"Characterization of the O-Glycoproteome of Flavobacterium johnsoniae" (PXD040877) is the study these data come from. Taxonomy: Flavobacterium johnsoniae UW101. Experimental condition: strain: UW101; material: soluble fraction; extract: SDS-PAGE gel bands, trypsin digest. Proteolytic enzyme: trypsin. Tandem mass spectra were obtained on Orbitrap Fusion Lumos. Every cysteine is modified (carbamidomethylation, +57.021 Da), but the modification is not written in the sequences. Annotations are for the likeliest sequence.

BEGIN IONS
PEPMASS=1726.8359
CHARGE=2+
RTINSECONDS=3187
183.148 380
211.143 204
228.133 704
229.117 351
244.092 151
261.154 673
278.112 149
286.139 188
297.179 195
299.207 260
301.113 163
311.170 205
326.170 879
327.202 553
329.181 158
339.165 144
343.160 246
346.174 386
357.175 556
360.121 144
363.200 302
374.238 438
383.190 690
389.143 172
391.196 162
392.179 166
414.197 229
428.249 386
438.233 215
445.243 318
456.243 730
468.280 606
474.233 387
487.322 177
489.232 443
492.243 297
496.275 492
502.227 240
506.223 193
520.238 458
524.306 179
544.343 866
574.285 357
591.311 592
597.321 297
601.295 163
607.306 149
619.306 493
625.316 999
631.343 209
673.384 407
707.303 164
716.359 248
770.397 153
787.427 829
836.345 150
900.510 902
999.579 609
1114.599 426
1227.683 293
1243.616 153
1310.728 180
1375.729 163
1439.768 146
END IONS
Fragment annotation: 261.154 (y(2) +NK), 374.238 (y(3) +I), 487.322 (y(4) +L), 544.343 (y(5) +G), 673.384 (y(6) +E), 787.427 (y(7) +N), 900.510 (y(8) +L), 999.579 (y(9) +V), 1227.683 (y(11) +LD), 228.133 (b(3) +GGI), 327.202 (b(4) +V), 456.243 (b(5) +E), 619.306 (b(6) +Y), 716.359 (b(7) +P), 1243.616 (b(12)), 770.397 (y(7)-NH3), 1310.728 (y(12)-CH4SO), 1439.768 (y(13)-CH4SO), 438.233 (b(5)-H2O), 601.295 (b(6)-H2O), 299.207 (a(4)), 428.249 (a(5)), 591.311 (a(6)), 286.139 (int(IDG)), 301.113 (int(NEG)), 326.170 (int(PID)), 339.165 (int(LNE-H2O)), 357.175 (int(LNE)), 360.121 (int(PDM(+15.99))), 383.190 (int(PIDG)), 392.179 (int(VEY)), 414.197 (int(LNEG)), 489.232 (int(VEYP)), 496.275 (int(PIDGI)), 625.316 (int(PIDGIE)), 707.303 (int(PDM(+15.99)SFL))
Ranking: {"GGIVEYPIDGIEPDM(+15.99)SFLEM(+15.99)LDVLNEGLINK": "very high"}
PTMs: oxidation on M15 and oxidation on M20 | Monoisotopic mass: 3451.6779 Da | Error: -6.0 ppm | Source protein: Succinate dehydrogenase/fumarate reductase iron-sulfur subunit (Fjoh_0675, A5FM51) | Protein's organism: Flavobacterium johnsoniae | Order not shown by the fragments: G1-I3, I8-E12, P13-M20, L21-D22, N30-K31